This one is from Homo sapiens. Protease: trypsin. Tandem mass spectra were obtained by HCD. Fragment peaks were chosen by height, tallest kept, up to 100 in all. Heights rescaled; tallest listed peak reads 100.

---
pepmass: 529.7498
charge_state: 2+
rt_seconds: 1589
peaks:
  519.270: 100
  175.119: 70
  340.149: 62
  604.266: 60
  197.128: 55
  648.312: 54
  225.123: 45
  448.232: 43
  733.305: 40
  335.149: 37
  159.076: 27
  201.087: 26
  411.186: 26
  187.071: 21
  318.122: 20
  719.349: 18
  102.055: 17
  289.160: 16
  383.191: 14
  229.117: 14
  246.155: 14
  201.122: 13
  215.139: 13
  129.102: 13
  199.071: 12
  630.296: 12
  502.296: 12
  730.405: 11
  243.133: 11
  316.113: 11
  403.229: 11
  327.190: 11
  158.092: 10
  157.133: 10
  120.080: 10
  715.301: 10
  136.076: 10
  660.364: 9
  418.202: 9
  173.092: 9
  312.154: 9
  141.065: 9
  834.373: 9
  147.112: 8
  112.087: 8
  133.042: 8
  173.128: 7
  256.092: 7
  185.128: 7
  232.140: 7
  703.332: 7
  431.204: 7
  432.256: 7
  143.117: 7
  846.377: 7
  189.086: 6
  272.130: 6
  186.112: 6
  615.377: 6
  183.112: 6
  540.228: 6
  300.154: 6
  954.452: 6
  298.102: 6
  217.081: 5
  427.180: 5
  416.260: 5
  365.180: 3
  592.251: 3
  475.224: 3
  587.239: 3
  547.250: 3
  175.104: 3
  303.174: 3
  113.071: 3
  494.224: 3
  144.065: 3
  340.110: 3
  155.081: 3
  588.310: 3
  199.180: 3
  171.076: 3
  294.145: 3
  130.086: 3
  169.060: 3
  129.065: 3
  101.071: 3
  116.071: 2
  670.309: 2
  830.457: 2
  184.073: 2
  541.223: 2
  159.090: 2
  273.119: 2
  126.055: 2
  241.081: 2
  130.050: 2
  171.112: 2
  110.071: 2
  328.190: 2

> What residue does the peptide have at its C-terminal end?
Arginine (R)

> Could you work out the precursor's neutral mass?
1057.485 Da. Working: subtract the proton mass 1.00728 from the m/z, then multiply by 2.

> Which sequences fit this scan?
(-17.03)-QLDAEALC(+57.02)R
Reliability: 99%

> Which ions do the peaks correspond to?
101.071 imm. Q, 102.055 imm. E, 112.087 imm. R-NH3, 133.042 imm. C(cam), 157.133 int AL-CO, 158.092 y1-NH3, 159.076 int DA-CO, 173.092 int AE-CO, 175.119 y1, 185.128 int AL, 187.071 int DA, 197.128 a2, 201.087 int AE, 201.122 int LD-CO, 225.123 b2, 229.117 int LD, 298.102 int DAE-H2O, 300.154 int LDA, 312.154 a3, 316.113 int DAE, 318.122 y2-NH3, 335.149 y2, 340.149 b3, 383.191 a4, 411.186 b4, 431.204 y3-NH3, 448.232 y3, 519.270 y4, 540.228 b5, 630.296 y5-H2O, 648.312 y5, 719.349 y6, 834.373 y7

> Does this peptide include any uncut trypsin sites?
Count: 0.